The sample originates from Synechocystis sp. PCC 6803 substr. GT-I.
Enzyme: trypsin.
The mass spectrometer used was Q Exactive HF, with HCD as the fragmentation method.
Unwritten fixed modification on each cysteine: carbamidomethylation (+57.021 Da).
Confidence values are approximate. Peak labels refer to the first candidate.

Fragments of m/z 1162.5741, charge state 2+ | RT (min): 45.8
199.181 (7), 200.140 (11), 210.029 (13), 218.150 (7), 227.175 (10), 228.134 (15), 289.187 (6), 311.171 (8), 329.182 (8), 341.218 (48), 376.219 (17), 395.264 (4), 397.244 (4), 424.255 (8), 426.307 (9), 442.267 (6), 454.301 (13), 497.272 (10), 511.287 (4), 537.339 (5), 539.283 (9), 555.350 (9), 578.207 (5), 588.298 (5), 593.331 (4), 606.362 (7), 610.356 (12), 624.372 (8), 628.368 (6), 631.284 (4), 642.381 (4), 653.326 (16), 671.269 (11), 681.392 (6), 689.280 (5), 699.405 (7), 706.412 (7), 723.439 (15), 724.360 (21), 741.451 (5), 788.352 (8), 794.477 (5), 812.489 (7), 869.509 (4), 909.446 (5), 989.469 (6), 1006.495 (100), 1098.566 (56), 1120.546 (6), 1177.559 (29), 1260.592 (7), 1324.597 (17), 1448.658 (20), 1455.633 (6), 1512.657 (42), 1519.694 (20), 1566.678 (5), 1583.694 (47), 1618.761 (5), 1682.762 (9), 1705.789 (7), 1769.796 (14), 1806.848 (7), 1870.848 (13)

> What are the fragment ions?
- 218.150: y2 +AK
- 289.187: y3 +A
- 376.219: y4 +S
- 539.283: y5 +Y
- 653.326: y6 +N
- 724.360: y7 +A
- 909.446: y9 +GQ
- 1006.495: y10 +P
- 1120.546: y11 +N
- 1177.559: y12 +G
- 1324.597: y13 +M(ox)
- 1455.633: y14 +M
- 1512.657: y15 +G
- 1583.694: y16 +A
- 1682.762: y17 +V
- 1769.796: y18 +S
- 1870.848: y19 +T
- 227.175: b2 +II
- 341.218: b3 +N
- 454.301: b4 +I
- 555.350: b5 +T
- 642.381: b6 +S
- 741.451: b7 +V
- 812.489: b8 +A
- 869.509: b9 +G
- 200.140: y2-H2O
- 989.469: y10-NH3
- 1260.592: y13-CH4SO
- 1448.658: y15-CH4SO
- 1519.694: y16-CH4SO
- 1566.678: y16-NH3
- 1618.761: y17-CH4SO
- 1705.789: y18-CH4SO
- 1806.848: y19-CH4SO
- 537.339: b5-H2O
- 624.372: b6-H2O
- 723.439: b7-H2O
- 794.477: b8-H2O
- 199.181: a2
- 426.307: a4
- 228.134: int(IN)
- 311.171: int(NIT-H2O)
- 329.182: int(NIT)
- 442.267: int(INIT)
- 631.284: int(PGQANY)

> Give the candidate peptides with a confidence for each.
IINITSVAGMM(ox)GNPGQANYSAAK
Assignment confidence: 0.98

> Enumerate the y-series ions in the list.
y2, y3, y4, y5, y6, y7, y9, y10, y11, y12, y13, y14, y15, y16, y17, y18 and y19.